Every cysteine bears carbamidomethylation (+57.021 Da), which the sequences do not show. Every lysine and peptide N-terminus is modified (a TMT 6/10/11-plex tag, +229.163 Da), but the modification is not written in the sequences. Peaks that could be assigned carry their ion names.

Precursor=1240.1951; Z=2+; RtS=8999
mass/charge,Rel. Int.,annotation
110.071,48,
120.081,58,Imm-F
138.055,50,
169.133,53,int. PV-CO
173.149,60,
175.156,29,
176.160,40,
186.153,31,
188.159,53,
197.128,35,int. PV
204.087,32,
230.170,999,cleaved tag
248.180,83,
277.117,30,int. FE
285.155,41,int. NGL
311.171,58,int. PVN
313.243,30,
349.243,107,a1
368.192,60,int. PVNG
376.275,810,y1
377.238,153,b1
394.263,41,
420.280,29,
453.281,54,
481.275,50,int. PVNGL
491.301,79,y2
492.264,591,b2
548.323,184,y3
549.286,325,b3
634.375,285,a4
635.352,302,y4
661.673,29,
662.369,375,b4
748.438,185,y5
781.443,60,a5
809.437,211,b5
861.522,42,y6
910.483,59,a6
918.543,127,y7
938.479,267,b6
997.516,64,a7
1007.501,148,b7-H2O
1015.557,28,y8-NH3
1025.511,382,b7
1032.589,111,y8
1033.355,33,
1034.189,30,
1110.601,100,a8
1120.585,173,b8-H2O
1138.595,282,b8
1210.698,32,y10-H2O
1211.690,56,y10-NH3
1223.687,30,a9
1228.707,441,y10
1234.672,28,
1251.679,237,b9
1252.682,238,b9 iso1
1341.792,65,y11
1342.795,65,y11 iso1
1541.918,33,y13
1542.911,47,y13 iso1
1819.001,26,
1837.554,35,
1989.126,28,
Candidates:
#1 FDGIFESLLPVNGLLSGDK: very strong, 99%
Calculated monoisotopic mass: 2478.3776 Da
Error: -0.8 ppm
Share of listed intensity explained: 91%
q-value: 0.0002
Measured neutral mass: 2478.376 Da

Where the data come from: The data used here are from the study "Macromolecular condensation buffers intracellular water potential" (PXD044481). Material from Mus musculus was analysed. The proteins had been digested by trypsin. Mass spectrometer: Q Exactive. Fragmentation method: HCD.